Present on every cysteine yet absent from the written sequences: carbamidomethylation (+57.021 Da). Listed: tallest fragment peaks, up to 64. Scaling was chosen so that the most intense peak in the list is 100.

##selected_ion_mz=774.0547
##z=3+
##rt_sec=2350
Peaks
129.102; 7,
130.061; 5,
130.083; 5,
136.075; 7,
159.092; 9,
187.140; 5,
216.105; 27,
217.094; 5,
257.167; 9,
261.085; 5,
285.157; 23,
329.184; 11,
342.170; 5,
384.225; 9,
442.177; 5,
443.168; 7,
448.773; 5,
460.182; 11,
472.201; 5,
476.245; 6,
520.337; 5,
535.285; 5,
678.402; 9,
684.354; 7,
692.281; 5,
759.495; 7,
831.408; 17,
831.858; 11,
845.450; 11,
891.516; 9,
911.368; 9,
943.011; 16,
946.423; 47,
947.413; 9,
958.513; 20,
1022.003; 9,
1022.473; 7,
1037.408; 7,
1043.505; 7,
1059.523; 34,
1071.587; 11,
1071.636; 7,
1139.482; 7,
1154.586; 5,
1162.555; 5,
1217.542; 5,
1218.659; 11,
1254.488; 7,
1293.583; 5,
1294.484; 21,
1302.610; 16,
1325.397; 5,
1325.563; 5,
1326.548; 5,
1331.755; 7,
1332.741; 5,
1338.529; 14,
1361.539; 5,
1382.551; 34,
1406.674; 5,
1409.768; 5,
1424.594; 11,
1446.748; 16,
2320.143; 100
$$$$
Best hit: RYTDDMELDDAVHTAILTLK - 90%
Calculated mass: 2319.1417 Da
Error: +0.3 ppm
Matched intensity: 24%
Labelled peaks:
mz,ion
2320.143,prec+
831.858,b14++
1424.594,b12+
911.368,b7+
129.102,y1-H2O+
136.075,immonium Y
759.495,y7+
1022.473,b18-NH3++
1139.482,b9+
1254.488,b10+
448.773,y8++

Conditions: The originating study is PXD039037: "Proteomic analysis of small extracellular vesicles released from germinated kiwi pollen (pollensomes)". The sample analysed here came from Actinidia chinensis. Proteolysis was carried out with trypsin. Which instrument? TripleTOF 6600.